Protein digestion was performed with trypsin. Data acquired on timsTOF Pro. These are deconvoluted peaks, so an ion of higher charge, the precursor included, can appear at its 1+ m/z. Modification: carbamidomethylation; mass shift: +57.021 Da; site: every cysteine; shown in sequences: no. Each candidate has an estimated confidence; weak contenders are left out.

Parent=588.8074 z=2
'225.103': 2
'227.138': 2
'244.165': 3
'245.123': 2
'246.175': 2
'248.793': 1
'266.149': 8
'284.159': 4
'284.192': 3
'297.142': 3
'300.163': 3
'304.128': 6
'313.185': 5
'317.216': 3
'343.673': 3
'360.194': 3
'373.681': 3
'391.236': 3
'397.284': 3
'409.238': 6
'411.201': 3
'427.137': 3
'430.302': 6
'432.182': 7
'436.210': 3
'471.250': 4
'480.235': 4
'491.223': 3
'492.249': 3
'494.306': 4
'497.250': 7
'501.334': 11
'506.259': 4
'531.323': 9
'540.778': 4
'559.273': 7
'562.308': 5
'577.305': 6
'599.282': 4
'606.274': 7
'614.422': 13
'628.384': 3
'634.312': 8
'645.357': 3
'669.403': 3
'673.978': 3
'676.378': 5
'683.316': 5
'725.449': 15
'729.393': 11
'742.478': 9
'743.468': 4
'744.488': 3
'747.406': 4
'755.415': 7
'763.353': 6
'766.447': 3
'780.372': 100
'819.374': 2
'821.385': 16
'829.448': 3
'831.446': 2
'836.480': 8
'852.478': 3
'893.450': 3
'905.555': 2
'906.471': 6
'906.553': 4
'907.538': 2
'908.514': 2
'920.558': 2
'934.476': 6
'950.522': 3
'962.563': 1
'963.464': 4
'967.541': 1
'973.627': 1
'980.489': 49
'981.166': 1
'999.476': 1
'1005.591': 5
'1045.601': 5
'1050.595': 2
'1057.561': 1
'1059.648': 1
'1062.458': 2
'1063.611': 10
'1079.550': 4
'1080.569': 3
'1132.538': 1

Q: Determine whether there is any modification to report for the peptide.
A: The answer is no.

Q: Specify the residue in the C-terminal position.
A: Arginine, symbol R.

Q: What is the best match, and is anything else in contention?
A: PVSLPGEHGQR
Match confidence: 99%
Other candidates: n/a

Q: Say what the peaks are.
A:
mz,ion
780.372,y7
980.489,y9
266.149,b3-H2O
497.250,y4
763.353,y7-NH3
683.316,y6
284.159,b3
480.235,y4-NH3
1079.550,y10
494.306,b5
963.464,y9-NH3
893.450,y8
360.194,y3

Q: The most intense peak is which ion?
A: It is y7 at m/z 780.372: the last 7 residues (PGEHGQR), charge 1+.

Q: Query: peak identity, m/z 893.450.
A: m/z 893.450 corresponds to y8, i.e. the last 8 residues (LPGEHGQR), charge 1+.

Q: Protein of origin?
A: Fibronectin (Fn1, P11276), residues 942 to 952.

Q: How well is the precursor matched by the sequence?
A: The expected m/z is 588.8096, making the error -3.8 ppm.